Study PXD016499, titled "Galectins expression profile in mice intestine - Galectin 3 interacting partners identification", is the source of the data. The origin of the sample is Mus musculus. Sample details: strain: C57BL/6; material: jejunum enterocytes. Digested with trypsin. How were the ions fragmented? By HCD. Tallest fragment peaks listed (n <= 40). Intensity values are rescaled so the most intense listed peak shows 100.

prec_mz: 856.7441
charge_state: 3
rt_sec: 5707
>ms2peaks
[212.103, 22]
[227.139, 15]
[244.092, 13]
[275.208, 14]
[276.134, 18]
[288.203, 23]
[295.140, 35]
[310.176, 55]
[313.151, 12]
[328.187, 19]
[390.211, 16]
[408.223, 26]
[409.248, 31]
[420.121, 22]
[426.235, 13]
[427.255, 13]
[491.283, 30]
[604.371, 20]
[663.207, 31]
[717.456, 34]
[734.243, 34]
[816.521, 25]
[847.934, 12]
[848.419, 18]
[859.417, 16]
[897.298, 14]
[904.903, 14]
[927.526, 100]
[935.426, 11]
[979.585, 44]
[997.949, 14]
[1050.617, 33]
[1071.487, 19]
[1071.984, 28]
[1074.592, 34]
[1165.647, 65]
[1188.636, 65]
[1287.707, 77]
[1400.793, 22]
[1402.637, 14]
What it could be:
#1 (fo)-VVTVFSVADGYSENNVFYGHHAK	outside chance, 35%
Fragment matches:
227.14 → b_2
310.18 → b_3-18
328.19 → b_3
409.25 → b_4-18
427.26 → b_4
859.42 → y_7
904.90 → y_16^2
997.95 → y_18^2
1071.49 → y_19^2
1071.98 → y_19^2 iso1
1402.64 → y_12